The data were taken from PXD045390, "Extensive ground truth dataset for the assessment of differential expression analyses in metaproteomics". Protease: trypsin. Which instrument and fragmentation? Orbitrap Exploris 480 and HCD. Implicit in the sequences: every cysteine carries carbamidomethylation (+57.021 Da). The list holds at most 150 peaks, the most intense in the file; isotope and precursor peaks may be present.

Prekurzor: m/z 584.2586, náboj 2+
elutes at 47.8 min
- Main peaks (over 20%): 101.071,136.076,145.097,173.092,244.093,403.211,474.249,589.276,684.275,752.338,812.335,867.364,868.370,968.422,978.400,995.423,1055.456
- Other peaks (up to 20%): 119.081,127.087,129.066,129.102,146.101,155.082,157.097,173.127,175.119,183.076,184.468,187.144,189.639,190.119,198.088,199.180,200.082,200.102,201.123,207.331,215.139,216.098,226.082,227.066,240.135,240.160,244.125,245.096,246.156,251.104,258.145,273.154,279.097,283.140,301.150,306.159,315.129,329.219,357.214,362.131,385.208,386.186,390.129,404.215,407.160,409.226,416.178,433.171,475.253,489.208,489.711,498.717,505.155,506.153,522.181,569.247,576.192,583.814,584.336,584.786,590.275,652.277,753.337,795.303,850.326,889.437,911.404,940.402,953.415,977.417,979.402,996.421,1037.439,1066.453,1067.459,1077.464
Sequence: TAQDYDAPMR
Confidence in the match: 99%
PTMs: none | Elemental formula: C48H74N14O18S | Bond coverage: 9 of 9 | Precursor neutral mass: 1166.503 Da | Order not fixed by the main ion series: none
Fragment annotation:
y1 +R	175.119
y2 +M	306.159
y3 +P	403.211
y4 +A	474.249
y5 +D	589.276
y6 +Y	752.338
y7 +D	867.364
y8 +Q	995.423
y9 +A	1066.453
b2 +TA	173.092
b3 +Q	301.150
b4 +D	416.178
y3-NH3	386.186
y8-H2O	977.417
y8-NH3	978.400
y8-H2O 2+	489.208
b2-H2O	155.082
b3-H2O	283.140
a2	145.097
a3	273.154
int AQ	200.102
int QD-CO	216.098
int QD	244.093
int DY-CO	251.104
int DY	279.097
int AQD	315.129
int QDYD	522.181
Q immonium	101.071
Y immonium	136.076
a2 13C	146.101
int QD 13C	245.096
y3 13C	404.215
y4 13C	475.253
y8-H2O 2+ 13C	489.711
y5 13C	590.275
y6 13C	753.337
y7 13C	868.370
y8-NH3 13C	979.402
y8 13C	996.421
y9 13C	1067.459
Further peaks fit a co-eluting peptide: ISGVQDCYAR/2 at m/z 584.78, with b2 201.123, y2 246.156, b3 258.145, b4 357.214, y4 569.247, y5 684.275, y6 812.335, y7 911.404, y8 968.422, y9 1055.456